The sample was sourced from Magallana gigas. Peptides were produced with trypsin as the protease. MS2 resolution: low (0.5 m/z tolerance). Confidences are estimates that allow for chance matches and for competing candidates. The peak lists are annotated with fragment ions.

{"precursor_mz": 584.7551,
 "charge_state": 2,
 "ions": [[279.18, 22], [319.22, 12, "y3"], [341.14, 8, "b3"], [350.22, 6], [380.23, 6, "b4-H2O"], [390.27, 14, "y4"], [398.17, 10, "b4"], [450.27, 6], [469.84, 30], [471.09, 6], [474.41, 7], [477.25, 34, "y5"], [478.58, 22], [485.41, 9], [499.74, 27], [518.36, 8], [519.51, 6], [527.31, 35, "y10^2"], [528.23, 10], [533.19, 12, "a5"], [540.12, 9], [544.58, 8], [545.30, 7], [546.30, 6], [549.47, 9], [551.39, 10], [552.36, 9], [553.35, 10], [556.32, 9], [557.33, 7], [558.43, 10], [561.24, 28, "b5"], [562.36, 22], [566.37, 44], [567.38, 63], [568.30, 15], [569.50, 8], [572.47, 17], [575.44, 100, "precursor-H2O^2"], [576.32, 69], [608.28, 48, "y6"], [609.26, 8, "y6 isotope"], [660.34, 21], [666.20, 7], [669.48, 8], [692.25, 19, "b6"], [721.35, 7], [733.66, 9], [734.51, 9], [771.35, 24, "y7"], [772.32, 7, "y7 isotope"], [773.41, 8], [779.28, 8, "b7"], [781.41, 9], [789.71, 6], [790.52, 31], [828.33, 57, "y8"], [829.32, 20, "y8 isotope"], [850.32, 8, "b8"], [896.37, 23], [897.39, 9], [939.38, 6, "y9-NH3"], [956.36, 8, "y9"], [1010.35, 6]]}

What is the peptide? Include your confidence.
1. DPQGYMSASGR - 99%

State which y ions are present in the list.
y3, y4, y5, y6, y7, y8, y9 and y10.

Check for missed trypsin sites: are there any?
The peptide contains none.

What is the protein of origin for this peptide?
Uncharacterized protein (CGI_10013935, K1Q4I2), residues 294 to 304 (shared; other genes: 6).